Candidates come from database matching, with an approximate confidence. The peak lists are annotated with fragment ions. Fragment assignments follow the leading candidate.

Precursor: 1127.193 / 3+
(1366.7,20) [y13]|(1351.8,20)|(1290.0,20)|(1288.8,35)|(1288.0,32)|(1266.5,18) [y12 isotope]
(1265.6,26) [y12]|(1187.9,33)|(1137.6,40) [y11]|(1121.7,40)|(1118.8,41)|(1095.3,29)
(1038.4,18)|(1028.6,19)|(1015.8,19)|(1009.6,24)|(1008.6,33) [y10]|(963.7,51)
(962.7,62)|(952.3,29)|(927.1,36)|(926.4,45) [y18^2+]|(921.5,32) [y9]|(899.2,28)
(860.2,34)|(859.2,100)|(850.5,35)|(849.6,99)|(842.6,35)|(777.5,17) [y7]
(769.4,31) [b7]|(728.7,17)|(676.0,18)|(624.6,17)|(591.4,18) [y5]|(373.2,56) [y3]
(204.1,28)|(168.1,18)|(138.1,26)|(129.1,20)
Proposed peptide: SSRQPNVSGLSDNGEPVTSTTQESSGADAFPTR
Probability: 90%
Modifications: none; Calculated monoisotopic mass: 3378.5560 Da; Matched intensity: 25%; Bonds covered: 10 of 32; Protein match: Methylcytosine dioxygenase TET2 (Tet2, Q4JK59); Position in protein: 134-166; Residues whose order the peaks leave open: S1-V7, S8-E15, P16-T20, S25-G26, A27-D28, A29-F30, P31-R33

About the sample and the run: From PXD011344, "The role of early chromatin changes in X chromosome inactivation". Organism: Mus musculus. Experimental condition: strain: TX1072 female embryonic stem cell line or derived clone; material: embryonic stem cell nuclear extract; extract: anti-FLAG immunoprecipitation, on-bead digest. Proteolysis: trypsin. For these measurements the instrument was Orbitrap Fusion and fragmentation was done by HCD. Fragment tolerance: 0.5 m/z.